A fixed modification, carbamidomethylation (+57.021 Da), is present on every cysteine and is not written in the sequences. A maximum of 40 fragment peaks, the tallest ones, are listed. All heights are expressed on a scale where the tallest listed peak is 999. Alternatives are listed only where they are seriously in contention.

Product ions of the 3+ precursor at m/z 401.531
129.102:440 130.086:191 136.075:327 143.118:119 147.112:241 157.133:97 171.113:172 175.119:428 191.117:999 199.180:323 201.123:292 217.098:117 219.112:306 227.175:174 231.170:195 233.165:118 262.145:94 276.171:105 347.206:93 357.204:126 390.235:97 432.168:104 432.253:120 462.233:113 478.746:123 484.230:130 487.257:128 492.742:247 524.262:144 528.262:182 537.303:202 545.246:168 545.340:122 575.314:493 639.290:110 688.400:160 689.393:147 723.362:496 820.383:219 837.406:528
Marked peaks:
m/z 147.11: y1
m/z 390.24: y3
m/z 537.30: y4
m/z 723.36: y6
m/z 837.41: y7
m/z 492.74: y8^2+
m/z 528.26: y9^2+
m/z 219.11: b2
m/z 129.10: y1-18
m/z 130.09: y1-17
m/z 820.38: y7-17
m/z 484.23: y8-17^2+
m/z 191.12: a2
m/z 276.17: int FK
m/z 462.23: int GEFK
Rank 1: FAFNGEFKDK
Est. probability: 99%
Formula: C57H79N13O16; Monoisotopic mass: 1201.5768 Da; Observed mass: 1201.571 Da

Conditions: Source species: Cricetulus griseus. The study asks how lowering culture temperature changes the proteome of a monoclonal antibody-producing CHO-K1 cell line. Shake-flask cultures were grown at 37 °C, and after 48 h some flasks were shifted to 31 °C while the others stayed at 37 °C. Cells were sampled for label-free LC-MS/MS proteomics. Recorded for this sample: strain: CHO-K1 (monoclonal antibody producing); material: cells; medium: SFM-II; treatment: temperature shift to 31 °C. Digest: trypsin. Recorded with HCD fragmentation (instrument: Orbitrap Eclipse).